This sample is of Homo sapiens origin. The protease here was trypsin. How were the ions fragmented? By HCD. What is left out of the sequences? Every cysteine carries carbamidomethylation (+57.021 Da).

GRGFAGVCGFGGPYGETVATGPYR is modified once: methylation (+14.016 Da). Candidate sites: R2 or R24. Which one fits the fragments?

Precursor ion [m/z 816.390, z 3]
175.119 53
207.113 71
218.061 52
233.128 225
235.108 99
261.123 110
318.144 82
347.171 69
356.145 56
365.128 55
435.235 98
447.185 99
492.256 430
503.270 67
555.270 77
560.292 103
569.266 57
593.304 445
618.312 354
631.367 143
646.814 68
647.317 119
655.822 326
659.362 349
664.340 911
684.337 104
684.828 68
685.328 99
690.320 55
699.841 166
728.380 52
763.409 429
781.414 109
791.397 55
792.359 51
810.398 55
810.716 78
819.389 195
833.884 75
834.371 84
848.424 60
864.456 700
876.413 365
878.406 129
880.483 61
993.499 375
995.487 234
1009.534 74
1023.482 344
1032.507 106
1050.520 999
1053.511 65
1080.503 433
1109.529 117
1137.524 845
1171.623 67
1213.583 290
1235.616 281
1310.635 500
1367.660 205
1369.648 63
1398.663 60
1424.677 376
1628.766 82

Ion(s) y6 at 664.340, y10 at 1050.520 and b12 at 1137.524: match for R2, no match for R24. The location is R2: GR(+14.02)GFAGVCGFGGPYGETVATGPYR.

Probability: 0.99
Ion assignments: 175.119 y1 | 218.061 internal CG | 233.128 internal PY-CO | 261.123 internal PY | 318.144 internal GPY | 365.128 internal CGF | 435.235 y3 | 447.185 internal PYGE | 492.256 y4 | 503.270 b5 | 560.292 b6 | 569.266 b12²⁺ | 593.304 y5 | 631.367 a7 | 646.814 y12-H2O²⁺ | 647.317 y6-NH3 | 655.822 y12²⁺ | 659.362 b7 | 664.340 y6 | 684.337 y13²⁺ | 690.320 b14-H2O²⁺ | 763.409 y7 | 791.397 a8 | 792.359 b16²⁺ | 810.716 precursor-NH3³⁺ | 819.389 b8 | 834.371 b17-NH3²⁺ | 848.424 a9 | 864.456 y8 | 876.413 b9 | 993.499 y9 | 995.487 a10 | 1023.482 b10 | 1032.507 y10-H2O | 1050.520 y10 | 1080.503 b11 | 1109.529 a12 | 1137.524 b12 | 1213.583 y11 | 1310.635 y12 | 1367.660 y13 | 1424.677 y14 | 1628.766 y16